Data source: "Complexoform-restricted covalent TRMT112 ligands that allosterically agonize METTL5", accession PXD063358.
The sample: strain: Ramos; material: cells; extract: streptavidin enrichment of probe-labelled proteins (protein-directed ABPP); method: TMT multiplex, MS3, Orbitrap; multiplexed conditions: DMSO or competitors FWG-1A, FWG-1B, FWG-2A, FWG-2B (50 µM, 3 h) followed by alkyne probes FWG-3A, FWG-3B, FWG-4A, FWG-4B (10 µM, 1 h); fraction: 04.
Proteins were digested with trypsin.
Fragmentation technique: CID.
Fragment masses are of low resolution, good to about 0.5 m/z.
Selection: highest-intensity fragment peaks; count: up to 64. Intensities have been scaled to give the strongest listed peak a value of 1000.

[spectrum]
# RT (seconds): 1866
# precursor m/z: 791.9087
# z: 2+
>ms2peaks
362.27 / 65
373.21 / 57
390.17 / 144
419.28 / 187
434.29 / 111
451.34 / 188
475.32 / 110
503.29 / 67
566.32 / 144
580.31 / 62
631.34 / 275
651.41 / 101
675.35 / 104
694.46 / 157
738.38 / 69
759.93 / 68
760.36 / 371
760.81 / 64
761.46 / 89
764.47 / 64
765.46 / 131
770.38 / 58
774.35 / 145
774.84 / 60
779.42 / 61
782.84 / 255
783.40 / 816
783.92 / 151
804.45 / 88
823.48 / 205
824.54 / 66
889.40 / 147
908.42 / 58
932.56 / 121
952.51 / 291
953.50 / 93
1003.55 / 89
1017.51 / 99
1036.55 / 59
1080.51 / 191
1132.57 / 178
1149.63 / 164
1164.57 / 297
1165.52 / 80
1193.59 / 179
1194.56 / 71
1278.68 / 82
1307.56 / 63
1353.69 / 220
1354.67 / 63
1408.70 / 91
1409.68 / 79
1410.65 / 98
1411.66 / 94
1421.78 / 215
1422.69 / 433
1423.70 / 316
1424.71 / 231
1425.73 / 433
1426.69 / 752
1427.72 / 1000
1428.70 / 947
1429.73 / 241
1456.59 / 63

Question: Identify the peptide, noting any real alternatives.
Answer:
- [TMTpro]-NFQEEQINTR [secure]

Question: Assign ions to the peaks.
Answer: {"y3": 390.17, "y4": 503.29, "y5": 631.34, "y6": 760.36, "y7": 889.40, "y8": 1017.51, "y9": 1164.57, "b1": 419.28, "b2": 566.32, "b3": 694.46, "b4": 823.48, "b5": 952.51, "b6": 1080.51, "b7": 1193.59, "b8": 1307.56, "b9": 1408.70, "y3-17": 373.21, "parent-18^2": 783.40, "b4 13C": 824.54, "b5 13C": 953.50, "y9 13C": 1165.52, "b7 13C": 1194.56, "b9 13C": 1409.68}

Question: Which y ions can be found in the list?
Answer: y3, y4, y5, y6, y7, y8 and y9.

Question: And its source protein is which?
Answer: DnaJ homolog subfamily C member 10 (DNAJC10, Q8IXB1), residues 757 to 766.

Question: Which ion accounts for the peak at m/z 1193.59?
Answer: You are looking at b7 at m/z 1193.59, which corresponds to the first 7 residues (NFQEEQI), charge 1+.

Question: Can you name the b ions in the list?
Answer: b1, b2, b3, b4, b5, b6, b7, b8 and b9.